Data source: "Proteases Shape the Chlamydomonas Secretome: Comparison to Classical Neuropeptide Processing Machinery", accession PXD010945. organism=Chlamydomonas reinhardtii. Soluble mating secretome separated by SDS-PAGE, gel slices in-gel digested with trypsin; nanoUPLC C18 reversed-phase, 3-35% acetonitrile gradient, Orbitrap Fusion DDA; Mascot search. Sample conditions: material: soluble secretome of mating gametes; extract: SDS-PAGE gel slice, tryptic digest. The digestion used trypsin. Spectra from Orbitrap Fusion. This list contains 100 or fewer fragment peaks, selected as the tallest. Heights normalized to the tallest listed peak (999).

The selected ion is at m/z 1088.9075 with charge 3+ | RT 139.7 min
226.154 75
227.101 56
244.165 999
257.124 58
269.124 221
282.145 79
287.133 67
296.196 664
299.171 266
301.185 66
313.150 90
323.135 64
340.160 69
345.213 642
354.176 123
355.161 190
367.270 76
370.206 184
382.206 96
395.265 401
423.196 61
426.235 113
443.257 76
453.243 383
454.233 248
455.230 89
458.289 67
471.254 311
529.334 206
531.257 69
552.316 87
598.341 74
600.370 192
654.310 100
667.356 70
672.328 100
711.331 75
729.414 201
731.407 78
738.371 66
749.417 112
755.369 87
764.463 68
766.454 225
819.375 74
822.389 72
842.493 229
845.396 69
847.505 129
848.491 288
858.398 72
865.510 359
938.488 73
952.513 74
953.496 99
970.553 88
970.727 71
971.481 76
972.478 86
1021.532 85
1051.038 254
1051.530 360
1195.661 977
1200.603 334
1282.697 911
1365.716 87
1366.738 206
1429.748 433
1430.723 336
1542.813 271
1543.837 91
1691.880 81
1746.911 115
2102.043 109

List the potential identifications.
1) LANATPVVVPTTPEQGFLM(+15.99)SPQQLEAALTPK (confidence 0.99)

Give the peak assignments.
226.15 [y2-H2O], 227.10 [int(PE)], 244.17 [y2], 257.12 [int(QQ)], 269.12 [int(NAT-H2O)], 282.15 [b3-NH3], 287.13 [int(NAT)], 296.20 [int(PVV)], 299.17 [b3], 313.15 [int(SPQ)], 345.21 [y3], 354.18 [int(PQQ)], 355.16 [int(PEQ)], 370.21 [b4], 395.27 [int(PVVV)], 443.26 [a5], 453.24 [b5-H2O], 454.23 [b5-NH3], 458.29 [y4], 471.25 [b5], 529.33 [y5], 598.34 [y11++], 600.37 [y6], 654.31 [int(PTTPEQ)], 729.41 [y7], 749.42 [b8-NH3], 766.45 [b8], 842.49 [y8], 847.51 [b9-H2O], 848.49 [b9-NH3], 865.51 [b9], 970.55 [y9], 1051.04 [y19++], 1195.66 [y11], 1200.60 [y22++], 1282.70 [y12], 1429.75 [y13], 1542.81 [y14], 1746.91 [y16]